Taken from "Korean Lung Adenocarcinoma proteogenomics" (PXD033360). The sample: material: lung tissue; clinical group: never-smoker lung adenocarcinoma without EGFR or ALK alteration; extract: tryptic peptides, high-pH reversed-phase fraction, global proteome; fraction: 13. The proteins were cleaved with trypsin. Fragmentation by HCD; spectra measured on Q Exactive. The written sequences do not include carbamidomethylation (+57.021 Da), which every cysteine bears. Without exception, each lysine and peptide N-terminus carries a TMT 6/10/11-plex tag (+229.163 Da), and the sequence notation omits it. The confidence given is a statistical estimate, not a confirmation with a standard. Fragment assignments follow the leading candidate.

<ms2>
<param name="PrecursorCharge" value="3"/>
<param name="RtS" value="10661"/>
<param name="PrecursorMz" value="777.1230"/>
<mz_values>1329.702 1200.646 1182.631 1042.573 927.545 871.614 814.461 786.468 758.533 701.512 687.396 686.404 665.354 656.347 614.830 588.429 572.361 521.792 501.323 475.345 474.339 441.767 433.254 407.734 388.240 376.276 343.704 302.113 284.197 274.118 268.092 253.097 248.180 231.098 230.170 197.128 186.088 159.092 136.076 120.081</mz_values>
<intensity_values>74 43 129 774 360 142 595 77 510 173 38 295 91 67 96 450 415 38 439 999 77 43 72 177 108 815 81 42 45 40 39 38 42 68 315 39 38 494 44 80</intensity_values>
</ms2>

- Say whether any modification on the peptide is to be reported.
  Nope.

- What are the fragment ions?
  159.092	Imm-W
186.088	AN internal
230.170	tag ion
231.098	TE internal
274.118	DW-CO internal
284.197	IGL internal
302.113	DW internal
376.276	y1
388.240	b2
475.345	y2
501.323	b3
572.361	b4
588.429	y3
686.404	b5
701.512	y4
758.533	y5
786.468	a6
814.461	b6
871.614	y6
927.545	b7
1042.573	b8
1329.702	b10

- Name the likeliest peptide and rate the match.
  SALANQIDWTEIGLIVK
Conf.: 99%

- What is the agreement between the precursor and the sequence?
  The error is +0.6 ppm, given a calculated m/z of 777.1226.

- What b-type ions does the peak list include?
  b2, b3, b4, b5, b6, b7, b8 and b10.

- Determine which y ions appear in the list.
  y1, y2, y3, y4, y5 and y6.

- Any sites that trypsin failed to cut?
  None present.